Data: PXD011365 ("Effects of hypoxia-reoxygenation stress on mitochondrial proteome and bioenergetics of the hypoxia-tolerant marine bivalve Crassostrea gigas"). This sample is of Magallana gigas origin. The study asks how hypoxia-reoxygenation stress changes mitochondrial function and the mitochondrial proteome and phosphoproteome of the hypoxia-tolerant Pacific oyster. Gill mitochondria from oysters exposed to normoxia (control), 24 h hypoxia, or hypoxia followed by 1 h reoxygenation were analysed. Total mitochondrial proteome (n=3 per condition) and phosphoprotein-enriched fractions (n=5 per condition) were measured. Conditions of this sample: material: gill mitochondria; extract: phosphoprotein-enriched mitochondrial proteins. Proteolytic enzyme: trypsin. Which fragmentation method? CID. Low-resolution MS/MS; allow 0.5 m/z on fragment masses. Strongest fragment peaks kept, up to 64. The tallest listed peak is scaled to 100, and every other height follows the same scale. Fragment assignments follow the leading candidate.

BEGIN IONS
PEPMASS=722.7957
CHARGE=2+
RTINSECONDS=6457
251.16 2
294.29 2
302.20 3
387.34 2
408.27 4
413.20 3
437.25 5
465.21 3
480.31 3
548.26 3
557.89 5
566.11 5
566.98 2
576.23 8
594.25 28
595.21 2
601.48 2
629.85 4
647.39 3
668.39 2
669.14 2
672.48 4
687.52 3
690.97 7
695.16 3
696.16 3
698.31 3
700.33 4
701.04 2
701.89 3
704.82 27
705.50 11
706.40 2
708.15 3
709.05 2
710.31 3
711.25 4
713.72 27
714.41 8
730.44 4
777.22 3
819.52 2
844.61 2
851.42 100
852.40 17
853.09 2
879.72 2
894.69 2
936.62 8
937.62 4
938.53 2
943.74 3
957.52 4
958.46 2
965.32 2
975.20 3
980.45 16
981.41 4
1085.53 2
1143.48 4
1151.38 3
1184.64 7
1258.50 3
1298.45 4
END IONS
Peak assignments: 851.42 is y6, 594.25 is b5 or y4, 713.72 is precursor-H2O++, 852.40 is y6 iso1, 980.45 is y7, 437.25 is a4, 1143.48 is y8, 629.85 is y9++, 981.41 is y7 iso1, 1298.45 is b10, 1258.50 is y9, 1151.38 is b9, 302.20 is b3, 465.21 is b4, 480.31 is y3, 965.32 is b8
Matches:
#1 GEDYEPC(cam)NWFK, 0.99
Molecular formula: C65H85N15O21S
Calculated mass: 1443.5765 Da
Intensity explained: 54%
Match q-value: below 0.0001
Residues whose order the peaks leave open: G1-E2, P6-N8